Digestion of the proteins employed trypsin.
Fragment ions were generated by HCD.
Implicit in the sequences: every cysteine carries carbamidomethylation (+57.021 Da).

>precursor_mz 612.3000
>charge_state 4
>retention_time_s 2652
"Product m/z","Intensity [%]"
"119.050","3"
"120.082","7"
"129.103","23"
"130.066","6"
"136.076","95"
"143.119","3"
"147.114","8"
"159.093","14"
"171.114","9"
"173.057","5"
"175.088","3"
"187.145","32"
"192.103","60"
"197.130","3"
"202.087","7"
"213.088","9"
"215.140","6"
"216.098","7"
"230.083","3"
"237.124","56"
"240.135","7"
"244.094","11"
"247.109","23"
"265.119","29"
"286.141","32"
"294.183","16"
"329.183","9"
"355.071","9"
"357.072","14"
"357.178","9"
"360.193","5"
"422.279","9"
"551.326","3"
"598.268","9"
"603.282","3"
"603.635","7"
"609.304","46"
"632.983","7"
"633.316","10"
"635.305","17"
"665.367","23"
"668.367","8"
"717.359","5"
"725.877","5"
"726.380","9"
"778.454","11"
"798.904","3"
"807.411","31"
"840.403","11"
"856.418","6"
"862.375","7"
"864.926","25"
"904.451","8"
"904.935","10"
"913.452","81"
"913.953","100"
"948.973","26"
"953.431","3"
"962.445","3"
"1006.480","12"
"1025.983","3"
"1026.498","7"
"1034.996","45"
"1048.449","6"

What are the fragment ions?
147.11 is y1, 294.18 is y2, 422.28 is y3, 551.33 is y4, 665.37 is y5, 778.45 is y6, 668.37 is y10^2+, 725.88 is y11^2+, 807.41 is y12^2+, 864.93 is y13^2+, 913.45 is y14^2+, 609.30 is y14^3+, 948.97 is y15^2+, 632.98 is y15^3+, 1006.48 is y16^2+, 1035.00 is y17^2+, 265.12 is b2, 129.10 is y1-H2O, 717.36 is y11-NH3^2+, 798.90 is y12-NH3^2+, 856.42 is y13-NH3^2+, 904.45 is y14-H2O^2+, 904.94 is y14-NH3^2+, 1025.98 is y17-H2O^2+, 247.11 is b2-H2O, 360.19 is b3-H2O, 603.28 is b6-H2O, 237.12 is a2, 143.12 is internal-LG-CO, 171.11 is internal-LG, 173.06 is internal-GD, 187.15 is internal-TL-CO, 197.13 is internal-TL-H2O, 213.09 is internal-PD, 215.14 is internal-TL, 216.10 is internal-SQ, 244.09 is internal-NE, 286.14 is internal-LGD, 357.18 is internal-LNE, 120.08 is Imm-F, 136.08 is Imm-Y, 159.09 is Imm-W, 633.32 is y15^3+ isotope, 726.38 is y11^2+ isotope, 913.95 is y14^2+ isotope

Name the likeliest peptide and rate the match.
YTLGDAPDYDRSQWLNEKFK
Est. probability: 99%

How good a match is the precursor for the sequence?
Taking 612.2973 as the calculated m/z, the error equals +4.4 ppm.

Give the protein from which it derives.
Glutathione S-transferase Mu 5 (GSTM5, P46439), residues 33 to 52.